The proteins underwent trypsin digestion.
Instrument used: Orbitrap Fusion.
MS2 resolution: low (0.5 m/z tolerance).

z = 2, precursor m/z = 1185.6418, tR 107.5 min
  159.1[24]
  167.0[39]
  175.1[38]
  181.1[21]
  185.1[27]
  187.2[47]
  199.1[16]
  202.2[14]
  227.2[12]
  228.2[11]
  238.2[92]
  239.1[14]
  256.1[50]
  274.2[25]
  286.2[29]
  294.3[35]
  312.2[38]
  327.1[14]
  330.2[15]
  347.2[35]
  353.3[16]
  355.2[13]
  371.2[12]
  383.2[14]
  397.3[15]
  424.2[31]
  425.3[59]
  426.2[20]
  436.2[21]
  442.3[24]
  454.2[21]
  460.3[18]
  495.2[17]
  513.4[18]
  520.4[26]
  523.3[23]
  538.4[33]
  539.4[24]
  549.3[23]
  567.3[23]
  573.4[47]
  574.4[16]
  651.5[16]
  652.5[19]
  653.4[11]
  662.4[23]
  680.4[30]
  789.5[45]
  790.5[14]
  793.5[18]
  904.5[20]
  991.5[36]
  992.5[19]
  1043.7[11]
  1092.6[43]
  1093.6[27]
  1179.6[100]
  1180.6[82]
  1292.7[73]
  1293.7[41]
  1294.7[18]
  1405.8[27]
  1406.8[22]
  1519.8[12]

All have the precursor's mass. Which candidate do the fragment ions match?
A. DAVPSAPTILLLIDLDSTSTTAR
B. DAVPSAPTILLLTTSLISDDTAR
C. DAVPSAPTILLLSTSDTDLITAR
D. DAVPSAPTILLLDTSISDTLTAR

Answer: C
Matches among the b and y ions: 9 for A, 9 for B, 14 for C and 10 for D.

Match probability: 98%
Peak assignments:
ion	m/z
a_2	159.1
y_1	175.1
b_2	187.2
b_3	286.2
y_3-NH3	330.2
y_3	347.2
a_4	355.2
b_4	383.2
a_5 or y_4-H2O	442.3
y_4	460.3
a_6	513.4
b_6-H2O	523.3
y_5	573.4
y_5 13C	574.4
y_7	789.5
y_7 13C	790.5
y_8	904.5
y_9	991.5
y_9 13C	992.5
y_10	1092.6
y_10 13C	1093.6
y_11	1179.6
y_11 13C	1180.6
y_12	1292.7
y_12 13C	1293.7
y_13	1405.8
y_13 13C	1406.8